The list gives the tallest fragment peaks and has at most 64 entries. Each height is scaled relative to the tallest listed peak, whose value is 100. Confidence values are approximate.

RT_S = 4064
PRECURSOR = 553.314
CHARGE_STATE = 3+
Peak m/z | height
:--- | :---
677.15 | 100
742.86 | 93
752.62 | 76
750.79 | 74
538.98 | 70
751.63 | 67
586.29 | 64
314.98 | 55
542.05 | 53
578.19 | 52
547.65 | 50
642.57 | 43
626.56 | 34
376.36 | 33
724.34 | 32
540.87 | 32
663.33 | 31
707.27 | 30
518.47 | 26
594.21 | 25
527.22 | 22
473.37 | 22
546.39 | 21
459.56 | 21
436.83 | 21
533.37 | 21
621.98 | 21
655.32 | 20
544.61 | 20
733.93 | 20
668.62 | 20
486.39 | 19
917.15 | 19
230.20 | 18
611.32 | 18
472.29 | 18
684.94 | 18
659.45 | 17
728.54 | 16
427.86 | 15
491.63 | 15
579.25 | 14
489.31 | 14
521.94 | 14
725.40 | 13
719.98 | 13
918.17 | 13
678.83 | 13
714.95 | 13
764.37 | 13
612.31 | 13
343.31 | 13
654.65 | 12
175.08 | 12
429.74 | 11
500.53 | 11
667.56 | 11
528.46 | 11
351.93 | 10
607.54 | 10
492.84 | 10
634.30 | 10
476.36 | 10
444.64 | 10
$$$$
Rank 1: [TMT6plex]-IERLPLEGNTMR (99%)
Formula: C68[13C]4H125N20[15N]O21S; Matched intensity: 34%; Backbone bonds with an ion: 9 of 11
Annotation: 175.08: y1+, 578.19: y5+, 707.27: y6+, 459.56: y8++, 594.21: y10++, 343.31: b1+, 472.29: b2+, 314.98: b3++, 476.36: b6++, 540.87: b7++, 626.56: b9++, 677.15: b10++, 742.86: b11++, 611.32: b3-NH3+, 547.65: prec-H2O+++, 579.25: y5+ M+1

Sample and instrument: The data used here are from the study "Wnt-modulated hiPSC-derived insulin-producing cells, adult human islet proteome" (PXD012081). organism=Homo sapiens. Recorded for this sample: run type: fraction series; material: hiPSC-derived pancreatic endocrine cells and adult pancreatic islets (mixed in TMT pool); extract: basic pH reversed-phase peptide fraction. Protein cleavage by trypsin. Spectra were recorded on Orbitrap Fusion using CID fragmentation. Fragment masses are of low resolution, good to about 0.5 m/z.